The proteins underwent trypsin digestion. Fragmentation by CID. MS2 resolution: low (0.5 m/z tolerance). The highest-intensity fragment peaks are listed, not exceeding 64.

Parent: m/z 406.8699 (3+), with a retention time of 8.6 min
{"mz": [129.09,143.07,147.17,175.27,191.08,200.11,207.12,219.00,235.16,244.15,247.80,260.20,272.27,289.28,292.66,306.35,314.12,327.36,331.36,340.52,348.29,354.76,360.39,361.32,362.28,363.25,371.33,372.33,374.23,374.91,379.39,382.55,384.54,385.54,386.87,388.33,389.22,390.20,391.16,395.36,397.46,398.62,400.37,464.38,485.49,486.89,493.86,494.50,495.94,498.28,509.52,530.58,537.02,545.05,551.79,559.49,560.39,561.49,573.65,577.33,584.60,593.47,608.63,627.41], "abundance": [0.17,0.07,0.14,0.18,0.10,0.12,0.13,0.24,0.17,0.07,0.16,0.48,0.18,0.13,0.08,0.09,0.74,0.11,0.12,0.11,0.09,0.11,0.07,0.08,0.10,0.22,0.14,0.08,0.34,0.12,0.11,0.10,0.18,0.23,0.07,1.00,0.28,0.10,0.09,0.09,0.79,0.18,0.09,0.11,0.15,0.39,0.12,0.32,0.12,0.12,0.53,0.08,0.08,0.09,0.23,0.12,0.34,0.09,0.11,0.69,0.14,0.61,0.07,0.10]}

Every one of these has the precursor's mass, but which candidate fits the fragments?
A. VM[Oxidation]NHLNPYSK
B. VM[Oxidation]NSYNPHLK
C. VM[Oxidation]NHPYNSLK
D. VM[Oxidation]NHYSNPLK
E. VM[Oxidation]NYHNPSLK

Choice A, VM[Oxidation]NHLNPYSK.

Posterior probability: 98%
Annotation:
147.17  y1
397.46  y3
494.50  y4
486.89  y8++
560.39  y9++
374.23  y9+++
498.28  b4
306.35  b5++
363.25  b6++
537.02  b9++
361.32  y6++ or b3
398.62  y3 iso1